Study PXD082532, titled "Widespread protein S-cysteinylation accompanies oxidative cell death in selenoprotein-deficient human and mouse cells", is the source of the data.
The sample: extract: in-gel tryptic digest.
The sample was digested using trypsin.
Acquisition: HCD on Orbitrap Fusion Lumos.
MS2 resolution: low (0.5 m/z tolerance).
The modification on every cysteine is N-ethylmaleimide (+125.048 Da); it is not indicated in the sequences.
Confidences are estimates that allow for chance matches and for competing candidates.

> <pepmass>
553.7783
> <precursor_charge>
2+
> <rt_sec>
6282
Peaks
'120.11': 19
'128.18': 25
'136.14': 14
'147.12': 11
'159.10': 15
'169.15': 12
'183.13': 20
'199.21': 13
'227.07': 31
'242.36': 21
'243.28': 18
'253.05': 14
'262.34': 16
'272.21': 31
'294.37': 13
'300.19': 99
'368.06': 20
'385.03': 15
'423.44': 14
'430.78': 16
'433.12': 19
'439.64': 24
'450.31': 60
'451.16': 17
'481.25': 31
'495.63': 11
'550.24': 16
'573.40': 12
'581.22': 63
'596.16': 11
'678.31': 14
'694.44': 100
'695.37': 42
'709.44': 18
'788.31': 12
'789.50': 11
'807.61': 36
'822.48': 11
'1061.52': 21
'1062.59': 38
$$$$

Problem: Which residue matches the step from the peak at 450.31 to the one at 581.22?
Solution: Spacing 130.91 -> methionine (M), residue mass 131.04.

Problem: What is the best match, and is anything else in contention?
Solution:
1. CAILMFQR	near certain, 99%

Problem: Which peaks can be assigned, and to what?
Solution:
- y3, 450.31
- y4, 581.22
- y5, 694.44
- y6, 807.61
- b2, 300.19
- a2, 272.21
- Imm-F, 120.11
- y3 13C, 451.16
- y5 13C, 695.37